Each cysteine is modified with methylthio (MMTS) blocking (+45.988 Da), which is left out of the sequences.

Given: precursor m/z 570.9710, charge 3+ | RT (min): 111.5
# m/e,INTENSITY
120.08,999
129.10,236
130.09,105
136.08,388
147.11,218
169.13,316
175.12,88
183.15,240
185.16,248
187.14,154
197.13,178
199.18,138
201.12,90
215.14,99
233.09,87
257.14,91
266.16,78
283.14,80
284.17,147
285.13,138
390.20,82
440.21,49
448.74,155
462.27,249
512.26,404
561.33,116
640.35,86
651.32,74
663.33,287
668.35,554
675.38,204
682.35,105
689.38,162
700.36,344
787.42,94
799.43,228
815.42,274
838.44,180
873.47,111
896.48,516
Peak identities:
120.08 immonium F
129.10 y1-H2O
130.09 y1-NH3
147.11 y1
169.13 internal-PV-CO
197.13 internal-PV
201.12 internal-SL
257.14 a2
266.16 y2-H2O
284.17 y2
285.13 b2
448.74 y8(2+)
512.26 b4
640.35 a6
651.32 b6-NH3
668.35 b6
682.35 y6-H2O
700.36 y6
787.42 y14(2+)
799.43 y7
815.42 b7
896.48 y8
Peptide call: HFLNVGFPVESSLHK
ID confidence: 99%
Mods: none | Molecular formula: C80H119N21O21 | Calculated mass: 1709.8889 Da | Backbone bonds with an ion: 9 of 14 | From protein: RQC trigger complex helicase SLH1 (SLH1, P53327) | Taxon: Saccharomyces cerevisiae | Neutral mass: 1709.891 Da | Residues whose order the peaks leave open: L3-N4, V5-G6, E10-L13

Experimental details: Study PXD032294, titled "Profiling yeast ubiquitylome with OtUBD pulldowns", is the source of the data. Sample: Saccharomyces cerevisiae. Protease for the digest: trypsin. The measurements were made on Q Exactive.